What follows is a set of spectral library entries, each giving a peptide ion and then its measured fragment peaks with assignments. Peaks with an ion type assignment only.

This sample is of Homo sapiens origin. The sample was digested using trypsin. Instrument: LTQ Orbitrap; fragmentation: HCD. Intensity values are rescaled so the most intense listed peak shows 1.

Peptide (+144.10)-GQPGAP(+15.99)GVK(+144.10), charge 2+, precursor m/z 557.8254
127.086 : 0.039 "int PG-28"
143.081 : 0.043 "int P(+15.99)G-28"
145.108 : 0.090 "whole tag"
155.081 : 0.055 "int PG"
171.076 : 0.038 "int P(+15.99)G"
174.135 : 0.070 "a1"
202.130 : 0.144 "b1"
226.119 : 0.029 "int QP"
274.188 : 0.016 "y1-17"
291.215 : 0.477 "y1"
302.195 : 0.148 "a2"
330.190 : 0.245 "b2"
390.284 : 0.104 "y2"
396.188 : 0.018 "int PGAP(+15.99)G"
427.243 : 0.015 "b3"
447.305 : 0.095 "y3"
484.264 : 0.174 "b4"
495.255 : 0.040 "int PGAP(+15.99)GV"
527.308 : 0.062 "a5"
538.274 : 0.019 "b5-17"
542.342 : 0.025 "y4-18"
548.818 : 0.013 "precursor-18^2"
549.316 : 0.151 "precursor-17^2"
555.301 : 0.221 "b5"
560.353 : 1.000 "y4"
631.391 : 0.088 "y5"
688.411 : 0.111 "y6"
725.368 : 0.020 "b7"
785.464 : 0.609 "y7"
824.442 : 0.025 "b8"
Chance of being right: 90%